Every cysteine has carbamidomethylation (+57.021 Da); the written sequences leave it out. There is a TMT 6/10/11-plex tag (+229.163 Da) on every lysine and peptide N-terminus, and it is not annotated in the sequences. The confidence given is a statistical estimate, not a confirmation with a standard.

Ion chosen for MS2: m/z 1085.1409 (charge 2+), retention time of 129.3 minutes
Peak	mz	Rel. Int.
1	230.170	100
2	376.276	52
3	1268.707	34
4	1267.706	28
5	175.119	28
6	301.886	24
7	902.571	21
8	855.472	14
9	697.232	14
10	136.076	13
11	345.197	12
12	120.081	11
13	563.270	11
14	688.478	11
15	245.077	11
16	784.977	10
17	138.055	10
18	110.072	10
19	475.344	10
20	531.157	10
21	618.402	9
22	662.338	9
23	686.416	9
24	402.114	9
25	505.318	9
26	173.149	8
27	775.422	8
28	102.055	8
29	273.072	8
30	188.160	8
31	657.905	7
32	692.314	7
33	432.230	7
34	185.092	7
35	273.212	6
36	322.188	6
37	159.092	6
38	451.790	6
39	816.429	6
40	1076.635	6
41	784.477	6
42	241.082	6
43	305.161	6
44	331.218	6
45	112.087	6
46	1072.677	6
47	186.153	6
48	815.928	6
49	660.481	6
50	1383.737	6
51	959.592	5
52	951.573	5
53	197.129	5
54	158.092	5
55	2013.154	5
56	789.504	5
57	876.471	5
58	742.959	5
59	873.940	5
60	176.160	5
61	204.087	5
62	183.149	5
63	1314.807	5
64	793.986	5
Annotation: [(175.12, "y1 +R"), (322.19, "y2 +F"), (855.47, "y7"), (1267.71, "y11"), (331.22, "b1 +T"), (688.48, "b2 +K"), (902.57, "b4 +VD"), (959.59, "b5 +G"), (1072.68, "b6 +L"), (1314.81, "b8 +LE"), (657.91, "b8^2"), (686.42, "b9^2 +G"), (742.96, "b10^2 +L"), (158.09, "y1-NH3"), (305.16, "y2-NH3"), (784.48, "b11-H2O^2"), (660.48, "a2"), (102.06, "imm E"), (112.09, "imm R-NH3"), (120.08, "imm F"), (136.08, "imm Y"), (230.17, "tag ion"), (784.98, "b11-H2O^2 M+1"), (1268.71, "y11 M+1")]
Sequence: TKVDGLLEGLTYVFR (99%)
Modified residues: only the fixed ones
Chemical formula: C95[13C]8H167N21[15N]2O27
Theoretical neutral mass: 2168.2611 Da
Precursor error: +2.8 ppm
Matched intensity: 50%
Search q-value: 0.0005
Protein: Titin (Ttn, A2ASS6)
Organism: Mus musculus

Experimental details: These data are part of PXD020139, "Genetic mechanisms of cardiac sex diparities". The sample comes from Mus musculus. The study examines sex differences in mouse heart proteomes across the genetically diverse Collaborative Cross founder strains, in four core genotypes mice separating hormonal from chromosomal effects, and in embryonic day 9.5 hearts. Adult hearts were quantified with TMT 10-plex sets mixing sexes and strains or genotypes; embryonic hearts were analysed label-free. Conditions of this sample: material: heart; mixed conditions: sexes and strains or genotypes in one TMT set; fraction: 3. Digestion protease: trypsin. Instrument: Q Exactive HF, HCD.